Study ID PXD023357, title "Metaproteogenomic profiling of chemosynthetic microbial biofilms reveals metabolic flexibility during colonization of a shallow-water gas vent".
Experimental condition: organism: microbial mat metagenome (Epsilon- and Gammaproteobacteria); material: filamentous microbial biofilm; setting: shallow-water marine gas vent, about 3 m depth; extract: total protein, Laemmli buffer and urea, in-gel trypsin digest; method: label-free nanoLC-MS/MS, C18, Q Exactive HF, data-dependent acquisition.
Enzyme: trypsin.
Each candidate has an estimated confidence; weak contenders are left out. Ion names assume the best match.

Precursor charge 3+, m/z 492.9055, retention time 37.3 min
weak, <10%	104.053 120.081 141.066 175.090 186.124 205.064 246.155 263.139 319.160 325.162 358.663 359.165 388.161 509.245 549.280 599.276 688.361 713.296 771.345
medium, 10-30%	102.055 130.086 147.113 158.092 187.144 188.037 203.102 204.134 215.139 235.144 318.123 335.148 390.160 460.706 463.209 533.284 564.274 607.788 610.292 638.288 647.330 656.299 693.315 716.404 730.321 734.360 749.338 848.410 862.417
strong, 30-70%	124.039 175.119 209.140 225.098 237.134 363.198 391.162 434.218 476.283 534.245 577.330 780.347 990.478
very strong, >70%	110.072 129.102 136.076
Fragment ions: 110.07 imm. H, 136.08 imm. Y, 158.09 y1-NH3+, 175.12 y1+, 235.14 a2+, 263.14 b2+, 318.12 y2-NH3+, 335.15 y2+, 388.16 int. YSH, 463.21 y3+, 534.25 y4+, 564.27 y9++, 599.28 y10-NH3++, 607.79 y10++, 647.33 y5+, 734.36 y6+, 862.42 y7+, 990.48 y8+
Leading candidate: VYSHQQSLAQC(+57.02)R
Confidence in the match: firm
Modifications: carbamidomethylation on C11 | Explained intensity: 37% | Cleavages seen: 10 of 11 | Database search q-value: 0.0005 | Precursor neutral mass: 1475.695 Da | Stretches of unproven order: V1-Y2